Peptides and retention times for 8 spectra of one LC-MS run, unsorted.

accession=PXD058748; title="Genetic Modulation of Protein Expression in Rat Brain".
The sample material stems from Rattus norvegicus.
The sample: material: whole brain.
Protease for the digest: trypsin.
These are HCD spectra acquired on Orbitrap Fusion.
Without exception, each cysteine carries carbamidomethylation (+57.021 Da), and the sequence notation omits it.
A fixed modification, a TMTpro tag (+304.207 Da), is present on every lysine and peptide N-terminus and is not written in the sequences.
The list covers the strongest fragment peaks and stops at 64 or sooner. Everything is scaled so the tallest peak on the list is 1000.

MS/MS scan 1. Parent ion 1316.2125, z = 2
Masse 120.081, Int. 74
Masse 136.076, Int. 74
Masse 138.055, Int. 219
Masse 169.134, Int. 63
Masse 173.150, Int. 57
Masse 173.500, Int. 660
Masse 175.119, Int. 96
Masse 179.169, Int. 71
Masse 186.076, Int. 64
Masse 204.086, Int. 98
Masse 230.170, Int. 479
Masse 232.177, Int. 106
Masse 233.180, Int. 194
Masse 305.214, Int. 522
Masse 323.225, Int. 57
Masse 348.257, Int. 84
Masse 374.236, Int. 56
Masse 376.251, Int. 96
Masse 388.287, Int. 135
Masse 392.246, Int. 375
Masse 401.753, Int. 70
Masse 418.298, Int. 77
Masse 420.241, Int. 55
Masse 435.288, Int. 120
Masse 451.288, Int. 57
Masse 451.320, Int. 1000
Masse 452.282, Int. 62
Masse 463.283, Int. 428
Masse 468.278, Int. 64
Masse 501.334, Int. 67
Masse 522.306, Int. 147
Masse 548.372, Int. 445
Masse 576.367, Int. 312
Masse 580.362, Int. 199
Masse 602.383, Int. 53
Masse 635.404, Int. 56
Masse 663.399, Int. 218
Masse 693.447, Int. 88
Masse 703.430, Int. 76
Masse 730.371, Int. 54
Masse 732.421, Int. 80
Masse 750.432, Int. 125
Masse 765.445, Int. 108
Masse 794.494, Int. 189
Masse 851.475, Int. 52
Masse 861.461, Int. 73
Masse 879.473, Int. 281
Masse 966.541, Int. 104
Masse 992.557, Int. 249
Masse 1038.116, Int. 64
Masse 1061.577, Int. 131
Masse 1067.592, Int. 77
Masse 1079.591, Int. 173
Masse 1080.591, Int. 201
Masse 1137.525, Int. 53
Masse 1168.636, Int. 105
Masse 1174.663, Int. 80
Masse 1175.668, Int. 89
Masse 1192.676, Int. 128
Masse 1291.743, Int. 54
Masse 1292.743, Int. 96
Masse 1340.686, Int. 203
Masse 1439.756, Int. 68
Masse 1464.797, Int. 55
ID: SALSSELSLVGDTTGDTLEK
How sure: very high
Annotated peaks: cleaved tag = 305.214, b1 = 392.246, a2 = 435.288, y1 = 451.320, b2 = 463.283, a3 = 548.372, b3 = 576.367, y2 = 580.362, a4 = 635.404, b4 = 663.399, y3 = 693.447, b5-H2O = 732.421, b5 = 750.432, y4 = 794.494, a6 = 851.475, b6-H2O = 861.461, b6 = 879.473, y6 = 966.541, b7 = 992.557, b8-H2O = 1061.577, y7 = 1067.592, b8 = 1079.591, b8 13C = 1080.591, y8 = 1168.636, b9-H2O = 1174.663, b9-H2O 13C = 1175.668, b9 = 1192.676, b10 = 1291.743, y10 = 1340.686, y11 = 1439.756
Elution time: 91.7 minutes

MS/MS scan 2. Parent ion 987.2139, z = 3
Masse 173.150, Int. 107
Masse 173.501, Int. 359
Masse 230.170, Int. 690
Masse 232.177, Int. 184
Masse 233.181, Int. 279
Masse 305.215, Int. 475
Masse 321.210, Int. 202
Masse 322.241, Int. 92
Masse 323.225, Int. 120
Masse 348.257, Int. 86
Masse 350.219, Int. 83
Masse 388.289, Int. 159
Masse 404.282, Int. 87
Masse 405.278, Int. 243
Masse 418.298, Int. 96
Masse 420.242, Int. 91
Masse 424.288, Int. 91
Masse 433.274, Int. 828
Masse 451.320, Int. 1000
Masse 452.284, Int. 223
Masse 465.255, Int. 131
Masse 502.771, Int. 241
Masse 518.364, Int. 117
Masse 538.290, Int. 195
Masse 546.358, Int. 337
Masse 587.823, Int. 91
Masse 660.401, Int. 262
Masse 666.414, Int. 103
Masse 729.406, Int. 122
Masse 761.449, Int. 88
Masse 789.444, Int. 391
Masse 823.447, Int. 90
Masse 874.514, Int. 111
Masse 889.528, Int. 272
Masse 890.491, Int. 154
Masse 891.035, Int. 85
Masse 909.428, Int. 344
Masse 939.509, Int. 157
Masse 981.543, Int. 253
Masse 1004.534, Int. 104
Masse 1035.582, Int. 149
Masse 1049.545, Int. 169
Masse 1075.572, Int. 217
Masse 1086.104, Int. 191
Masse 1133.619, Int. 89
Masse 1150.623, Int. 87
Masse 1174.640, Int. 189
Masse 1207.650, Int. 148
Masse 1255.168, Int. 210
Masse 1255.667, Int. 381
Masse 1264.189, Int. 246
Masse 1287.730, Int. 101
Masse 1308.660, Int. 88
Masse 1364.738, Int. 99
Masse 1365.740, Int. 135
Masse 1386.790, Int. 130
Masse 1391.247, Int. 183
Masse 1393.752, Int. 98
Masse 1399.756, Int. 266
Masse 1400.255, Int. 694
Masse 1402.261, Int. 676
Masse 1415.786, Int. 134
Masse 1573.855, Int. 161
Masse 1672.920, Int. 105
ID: QLNETGGAVLVSAPIRPEEQDK
How sure: very high
Annotated peaks: cleaved tag = 305.215, a1 = 405.278, b1 = 433.274, y1 = 451.320, a2 = 518.364, b2 = 546.358, b3 = 660.401, a4 = 761.449, b4 = 789.444, y4 = 823.447, b5 = 890.491, p-NH3+++ = 981.543, b7 = 1004.534, y17++ = 1035.582, y6 = 1049.545, b8 = 1075.572, y18++ = 1086.104, b19++ = 1133.619, y19++ = 1150.623, b9 = 1174.640, y20++ = 1207.650, b21++ = 1255.168, y21-NH3++ = 1255.667, y21++ = 1264.189, b10 = 1287.730, b11 = 1386.790, y9 = 1415.786, y11 = 1573.855, y12 = 1672.920
Elution time: 68.2 minutes

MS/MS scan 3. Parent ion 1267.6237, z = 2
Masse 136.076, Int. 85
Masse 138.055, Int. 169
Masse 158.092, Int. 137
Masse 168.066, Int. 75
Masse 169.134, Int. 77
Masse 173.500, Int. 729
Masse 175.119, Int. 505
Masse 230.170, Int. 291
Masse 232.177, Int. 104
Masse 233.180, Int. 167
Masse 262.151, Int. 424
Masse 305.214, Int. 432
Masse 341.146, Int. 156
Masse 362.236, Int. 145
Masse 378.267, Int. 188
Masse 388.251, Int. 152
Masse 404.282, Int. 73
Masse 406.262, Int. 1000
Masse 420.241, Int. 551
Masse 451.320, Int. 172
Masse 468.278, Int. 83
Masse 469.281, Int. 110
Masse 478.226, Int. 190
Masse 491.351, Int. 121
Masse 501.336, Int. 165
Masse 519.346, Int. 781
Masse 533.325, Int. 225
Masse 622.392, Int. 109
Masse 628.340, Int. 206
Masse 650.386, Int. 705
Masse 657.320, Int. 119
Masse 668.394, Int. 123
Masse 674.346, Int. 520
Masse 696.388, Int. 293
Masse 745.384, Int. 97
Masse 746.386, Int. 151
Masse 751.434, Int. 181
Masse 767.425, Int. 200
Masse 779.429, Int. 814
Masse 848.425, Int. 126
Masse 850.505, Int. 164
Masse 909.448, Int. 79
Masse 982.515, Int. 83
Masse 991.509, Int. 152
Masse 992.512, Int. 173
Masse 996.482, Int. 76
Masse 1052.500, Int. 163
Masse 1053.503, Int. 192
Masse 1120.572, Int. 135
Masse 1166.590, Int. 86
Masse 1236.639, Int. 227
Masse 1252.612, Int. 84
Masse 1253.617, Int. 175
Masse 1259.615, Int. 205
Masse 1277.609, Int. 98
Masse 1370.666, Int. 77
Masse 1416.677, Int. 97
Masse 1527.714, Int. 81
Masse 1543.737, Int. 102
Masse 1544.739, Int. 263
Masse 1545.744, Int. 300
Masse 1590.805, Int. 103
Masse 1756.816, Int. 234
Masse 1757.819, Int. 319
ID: TLMEPDQYSLGSYAPVSESR
How sure: very high
Annotated peaks: imm Y = 136.076, y1-NH3 = 158.092, y1 = 175.119, y2 = 262.151, cleaved tag = 305.214, internal-PDQ = 341.146, a1 = 378.267, b1 = 406.262, y4 = 478.226, a2 = 491.351, b2-H2O = 501.336, b2 = 519.346, a3 = 622.392, b3 = 650.386, y6-NH3 = 657.320, y6 = 674.346, y7 = 745.384, a4 = 751.434, b4 = 779.429, b6 = 991.509, b6 13C = 992.512, y10 = 1052.500, y10 13C = 1053.503, y12 = 1252.612, y14 = 1543.737
Elution time: 78.7 minutes

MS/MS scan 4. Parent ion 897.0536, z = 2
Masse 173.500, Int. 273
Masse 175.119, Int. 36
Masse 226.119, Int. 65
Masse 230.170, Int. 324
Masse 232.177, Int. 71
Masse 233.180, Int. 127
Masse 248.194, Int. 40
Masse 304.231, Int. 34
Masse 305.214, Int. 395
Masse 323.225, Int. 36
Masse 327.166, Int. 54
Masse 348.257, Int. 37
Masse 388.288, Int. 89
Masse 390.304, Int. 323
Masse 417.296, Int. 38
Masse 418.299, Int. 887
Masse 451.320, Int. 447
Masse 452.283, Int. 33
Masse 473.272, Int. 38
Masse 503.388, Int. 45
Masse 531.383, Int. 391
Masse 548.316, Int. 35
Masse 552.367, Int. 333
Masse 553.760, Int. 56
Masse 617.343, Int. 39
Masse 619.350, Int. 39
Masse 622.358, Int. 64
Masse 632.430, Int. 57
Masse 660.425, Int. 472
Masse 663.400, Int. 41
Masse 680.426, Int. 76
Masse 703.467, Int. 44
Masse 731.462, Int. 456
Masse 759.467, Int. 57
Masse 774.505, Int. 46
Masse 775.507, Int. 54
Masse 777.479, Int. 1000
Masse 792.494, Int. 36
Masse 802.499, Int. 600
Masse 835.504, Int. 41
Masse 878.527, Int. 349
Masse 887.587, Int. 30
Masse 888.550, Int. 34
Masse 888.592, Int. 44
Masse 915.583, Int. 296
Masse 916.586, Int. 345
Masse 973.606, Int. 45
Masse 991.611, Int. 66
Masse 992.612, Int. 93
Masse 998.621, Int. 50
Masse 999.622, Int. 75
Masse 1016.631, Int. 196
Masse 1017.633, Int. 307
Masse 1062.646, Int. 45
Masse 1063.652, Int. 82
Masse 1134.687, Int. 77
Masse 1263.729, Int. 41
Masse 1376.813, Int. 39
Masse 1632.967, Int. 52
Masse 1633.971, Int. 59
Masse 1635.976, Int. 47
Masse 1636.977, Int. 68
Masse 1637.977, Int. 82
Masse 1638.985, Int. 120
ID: LLEAAITPQTK
How sure: very high
Annotated peaks: internal-PQ = 226.119, cleaved tag = 305.214, internal-TPQ = 327.166, a1 = 390.304, b1 = 418.299, y1 = 451.320, a2 = 503.388, b2 = 531.383, y2 = 552.367, a3 = 632.430, b3 = 660.425, y3-NH3 = 663.400, y3 = 680.426, a4 = 703.467, b4 = 731.462, y4-H2O = 759.467, a5 = 774.505, y4 = 777.479, b5 = 802.499, y5 = 878.527, a6 = 887.587, p-NH3++ = 888.550, b6 = 915.583, b6 13C = 916.586, y6-H2O = 973.606, y6 = 991.611, b7-H2O = 998.621, b7 = 1016.631, y7 = 1062.646
Elution time: 80.2 minutes

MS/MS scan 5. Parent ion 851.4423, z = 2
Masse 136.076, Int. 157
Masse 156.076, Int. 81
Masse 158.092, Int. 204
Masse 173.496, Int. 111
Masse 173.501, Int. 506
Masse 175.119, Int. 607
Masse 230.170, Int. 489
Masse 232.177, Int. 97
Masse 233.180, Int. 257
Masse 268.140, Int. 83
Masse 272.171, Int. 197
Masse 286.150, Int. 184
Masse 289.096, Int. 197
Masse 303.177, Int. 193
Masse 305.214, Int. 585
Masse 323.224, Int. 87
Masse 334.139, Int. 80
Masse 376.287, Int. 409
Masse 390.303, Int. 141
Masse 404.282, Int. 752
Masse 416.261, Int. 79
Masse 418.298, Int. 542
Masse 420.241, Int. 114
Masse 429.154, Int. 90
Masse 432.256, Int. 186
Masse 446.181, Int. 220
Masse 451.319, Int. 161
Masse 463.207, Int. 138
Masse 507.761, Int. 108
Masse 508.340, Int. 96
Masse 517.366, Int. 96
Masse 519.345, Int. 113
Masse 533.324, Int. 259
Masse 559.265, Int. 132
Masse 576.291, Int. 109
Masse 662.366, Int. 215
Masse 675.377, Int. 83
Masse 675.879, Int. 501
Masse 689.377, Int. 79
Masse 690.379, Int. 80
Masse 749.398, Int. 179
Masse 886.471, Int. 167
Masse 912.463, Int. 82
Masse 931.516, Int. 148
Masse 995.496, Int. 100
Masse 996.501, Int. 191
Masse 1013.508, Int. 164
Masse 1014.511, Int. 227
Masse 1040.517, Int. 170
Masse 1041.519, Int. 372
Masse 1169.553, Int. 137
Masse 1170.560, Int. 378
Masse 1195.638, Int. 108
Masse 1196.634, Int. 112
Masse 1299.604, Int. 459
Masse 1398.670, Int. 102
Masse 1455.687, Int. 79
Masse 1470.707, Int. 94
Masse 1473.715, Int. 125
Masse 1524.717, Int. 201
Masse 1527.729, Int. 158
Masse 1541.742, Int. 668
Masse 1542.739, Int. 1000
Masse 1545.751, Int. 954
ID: VEESYTLLCQR
How sure: very high
Annotated peaks: imm Y = 136.076, y1-NH3 = 158.092, y1 = 175.119, y2-NH3 = 286.150, y2 = 303.177, cleaved tag = 305.214, a1 = 376.287, b1 = 404.282, y3-NH3 = 446.181, y3 = 463.207, b2 = 533.324, y4-NH3 = 559.265, y4 = 576.291, b3 = 662.366, y5 = 689.377, b4 = 749.398, b5 = 912.463, b6-H2O = 995.496, b6 = 1013.508, y8 = 1040.517, y9 = 1169.553
Elution time: 59.8 minutes

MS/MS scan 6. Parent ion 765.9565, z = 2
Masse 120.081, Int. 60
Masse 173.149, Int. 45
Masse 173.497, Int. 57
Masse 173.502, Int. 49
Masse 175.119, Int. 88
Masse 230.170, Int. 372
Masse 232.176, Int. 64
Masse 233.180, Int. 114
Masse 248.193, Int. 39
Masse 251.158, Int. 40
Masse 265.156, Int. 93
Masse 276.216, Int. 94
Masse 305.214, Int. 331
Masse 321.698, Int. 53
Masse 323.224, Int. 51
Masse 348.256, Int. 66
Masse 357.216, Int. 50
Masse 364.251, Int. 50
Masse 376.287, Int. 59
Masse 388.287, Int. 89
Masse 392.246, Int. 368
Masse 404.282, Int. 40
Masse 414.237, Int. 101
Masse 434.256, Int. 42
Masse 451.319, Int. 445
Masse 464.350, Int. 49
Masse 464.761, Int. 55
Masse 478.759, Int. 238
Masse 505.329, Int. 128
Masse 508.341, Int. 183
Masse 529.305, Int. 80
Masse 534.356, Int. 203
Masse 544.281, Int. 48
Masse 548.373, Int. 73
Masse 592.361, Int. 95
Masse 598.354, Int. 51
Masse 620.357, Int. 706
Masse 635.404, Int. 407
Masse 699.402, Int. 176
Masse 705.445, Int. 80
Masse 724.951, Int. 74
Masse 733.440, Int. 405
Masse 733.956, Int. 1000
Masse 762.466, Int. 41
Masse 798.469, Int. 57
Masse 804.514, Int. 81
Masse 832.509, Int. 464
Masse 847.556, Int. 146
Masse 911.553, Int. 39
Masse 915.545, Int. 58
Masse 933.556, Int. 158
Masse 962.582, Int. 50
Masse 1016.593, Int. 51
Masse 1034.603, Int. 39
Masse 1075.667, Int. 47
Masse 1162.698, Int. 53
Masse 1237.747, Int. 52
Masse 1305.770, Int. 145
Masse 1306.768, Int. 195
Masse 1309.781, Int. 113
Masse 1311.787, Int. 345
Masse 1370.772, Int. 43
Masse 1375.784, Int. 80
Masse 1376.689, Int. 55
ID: SLDLVTM[Oxidation]K
How sure: very high
Annotated peaks: cleaved tag = 305.214, a1 = 364.251, b1 = 392.246, y1 = 451.319, b2 = 505.329, y2-CH4SO = 534.356, a3 = 592.361, y2 = 598.354, b3 = 620.357, y3-CH4SO = 635.404, y3 = 699.402, a4 = 705.445, b4 = 733.440, p-CH4SO++ = 733.956, y4 = 798.469, a5 = 804.514, b5 = 832.509, y5-CH4SO = 847.556, y5 = 911.553, b6-H2O = 915.545, b6 = 933.556, y6-CH4SO = 962.582, b7-CH4SO = 1016.593, y7-CH4SO = 1075.667
Elution time: 62.0 minutes

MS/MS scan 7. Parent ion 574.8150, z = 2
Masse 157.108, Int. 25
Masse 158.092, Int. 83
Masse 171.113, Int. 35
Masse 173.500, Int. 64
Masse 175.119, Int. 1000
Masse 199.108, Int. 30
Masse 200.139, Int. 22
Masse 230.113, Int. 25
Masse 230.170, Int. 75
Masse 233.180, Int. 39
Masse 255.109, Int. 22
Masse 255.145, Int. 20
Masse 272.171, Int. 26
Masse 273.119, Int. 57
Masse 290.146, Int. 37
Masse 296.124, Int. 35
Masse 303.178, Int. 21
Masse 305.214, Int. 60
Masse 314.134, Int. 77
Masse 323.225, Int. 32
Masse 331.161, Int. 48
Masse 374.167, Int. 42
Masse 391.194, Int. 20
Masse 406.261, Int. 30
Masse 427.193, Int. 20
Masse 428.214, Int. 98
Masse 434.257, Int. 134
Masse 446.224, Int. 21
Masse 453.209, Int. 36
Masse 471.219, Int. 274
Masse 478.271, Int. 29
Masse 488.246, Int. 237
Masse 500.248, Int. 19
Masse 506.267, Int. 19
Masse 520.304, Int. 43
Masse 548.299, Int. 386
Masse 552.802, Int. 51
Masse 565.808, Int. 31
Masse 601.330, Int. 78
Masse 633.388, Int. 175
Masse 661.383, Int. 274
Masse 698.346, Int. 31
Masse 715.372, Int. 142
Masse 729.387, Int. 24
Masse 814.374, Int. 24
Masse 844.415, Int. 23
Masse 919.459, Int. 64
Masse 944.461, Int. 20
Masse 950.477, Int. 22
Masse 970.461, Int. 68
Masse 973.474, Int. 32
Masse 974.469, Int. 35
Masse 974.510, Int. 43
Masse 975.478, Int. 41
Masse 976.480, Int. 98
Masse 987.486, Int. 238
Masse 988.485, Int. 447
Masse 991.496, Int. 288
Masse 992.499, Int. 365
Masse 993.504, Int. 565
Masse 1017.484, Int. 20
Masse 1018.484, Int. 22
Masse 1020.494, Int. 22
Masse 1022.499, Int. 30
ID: ENIPTDR
How sure: very high
Annotated peaks: y1-H2O = 157.108, y1-NH3 = 158.092, internal-PT-CO = 171.113, y1 = 175.119, internal-PT = 199.108, y2-NH3 = 273.119, y2 = 290.146, internal-PTD-H2O = 296.124, cleaved tag = 305.214, internal-PTD = 314.134, y3-NH3 = 374.167, y3 = 391.194, a1 = 406.261, b1 = 434.257, y4-NH3 = 471.219, y4 = 488.246, a2 = 520.304, b2 = 548.299, p-H2O++ = 565.808, y5 = 601.330, a3 = 633.388, b3 = 661.383, y6-NH3 = 698.346, y6 = 715.372, b6 = 974.510
Elution time: 17.3 minutes

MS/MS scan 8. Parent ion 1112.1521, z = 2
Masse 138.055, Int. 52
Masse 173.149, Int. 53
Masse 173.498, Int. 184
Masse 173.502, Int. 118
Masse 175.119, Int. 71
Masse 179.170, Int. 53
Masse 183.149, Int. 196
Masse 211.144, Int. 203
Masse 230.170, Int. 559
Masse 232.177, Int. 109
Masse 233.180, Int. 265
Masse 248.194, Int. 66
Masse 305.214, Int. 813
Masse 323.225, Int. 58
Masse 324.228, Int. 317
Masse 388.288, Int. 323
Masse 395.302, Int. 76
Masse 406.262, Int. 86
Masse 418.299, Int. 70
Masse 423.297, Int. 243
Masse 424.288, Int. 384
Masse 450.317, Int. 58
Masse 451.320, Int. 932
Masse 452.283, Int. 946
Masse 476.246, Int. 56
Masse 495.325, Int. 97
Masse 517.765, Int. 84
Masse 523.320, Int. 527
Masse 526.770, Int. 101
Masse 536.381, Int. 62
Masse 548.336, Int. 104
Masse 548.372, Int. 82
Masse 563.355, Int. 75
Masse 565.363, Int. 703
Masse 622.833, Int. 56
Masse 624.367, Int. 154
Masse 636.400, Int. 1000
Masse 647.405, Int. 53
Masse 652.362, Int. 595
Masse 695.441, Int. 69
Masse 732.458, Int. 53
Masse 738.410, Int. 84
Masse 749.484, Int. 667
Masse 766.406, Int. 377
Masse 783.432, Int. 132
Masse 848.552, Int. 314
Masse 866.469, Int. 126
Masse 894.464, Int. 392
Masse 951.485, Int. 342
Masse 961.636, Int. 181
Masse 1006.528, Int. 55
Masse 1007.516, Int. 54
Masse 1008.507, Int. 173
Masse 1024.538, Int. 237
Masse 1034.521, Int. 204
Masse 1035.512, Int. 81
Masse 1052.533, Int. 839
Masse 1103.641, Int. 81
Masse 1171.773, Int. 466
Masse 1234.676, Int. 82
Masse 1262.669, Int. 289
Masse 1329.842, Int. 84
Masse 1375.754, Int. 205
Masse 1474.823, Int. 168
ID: FAENQGTPLLVIANK
How sure: very high
Annotated peaks: internal-PL-CO = 183.149, internal-PL = 211.144, cleaved tag = 305.214, internal-PLL = 324.228, internal-PLLV = 423.297, a1 = 424.288, y1 = 451.320, b1 = 452.283, a2 = 495.325, b2 = 523.320, internal-PLLVI = 536.381, y2-NH3 = 548.336, y2 = 565.363, a3 = 624.367, y3 = 636.400, b3 = 652.362, y4-NH3 = 732.458, a4 = 738.410, y4 = 749.484, b4 = 766.406, y5 = 848.552, a5 = 866.469, b5 = 894.464, b6 = 951.485, y6 = 961.636, a7 = 1024.538, b7-H2O = 1034.521, b7-NH3 = 1035.512, b7 = 1052.533, p-NH3++ = 1103.641, y8 = 1171.773, a9 = 1234.676, b9 = 1262.669, y10 = 1329.842, b10 = 1375.754, b11 = 1474.823
Elution time: 91.9 minutes